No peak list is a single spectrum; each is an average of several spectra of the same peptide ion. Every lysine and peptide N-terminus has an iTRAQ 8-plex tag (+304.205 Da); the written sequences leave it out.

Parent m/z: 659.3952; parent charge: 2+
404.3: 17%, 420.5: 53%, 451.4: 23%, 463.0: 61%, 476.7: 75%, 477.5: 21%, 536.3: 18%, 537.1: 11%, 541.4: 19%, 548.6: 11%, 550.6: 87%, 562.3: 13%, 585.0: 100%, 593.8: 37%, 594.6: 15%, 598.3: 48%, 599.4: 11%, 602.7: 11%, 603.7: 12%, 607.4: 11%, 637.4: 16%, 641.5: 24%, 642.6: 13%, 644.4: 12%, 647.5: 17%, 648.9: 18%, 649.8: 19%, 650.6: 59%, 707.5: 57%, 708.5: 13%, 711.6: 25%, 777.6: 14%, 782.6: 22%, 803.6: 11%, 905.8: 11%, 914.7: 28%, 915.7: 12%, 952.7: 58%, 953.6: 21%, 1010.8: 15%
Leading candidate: VHGLAGIFSL (99%)
Elemental formula: C55[13C]7H100N15[15N]O15 | Matched intensity: 45% | Bond coverage: 9 of 9 | Taxon: Arabidopsis thaliana
Annotation: 404.3 (b1) | 420.5 (b6 2+) | 536.3 (y5) | 541.4 (b2) | 550.6 (b8 2+) | 593.8 (b9 2+) | 598.3 (b3) | 599.4 (b3 isotope) | 607.4 (y6) | 650.6 (precursor-H2O 2+) | 711.6 (b4) | 777.6 (y8) | 782.6 (b5) | 952.7 (b7) | 953.6 (b7 isotope)

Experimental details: Source organism: Arabidopsis thaliana. The fragments were produced by CID. The fragment scans are low resolution (about ±0.5 m/z).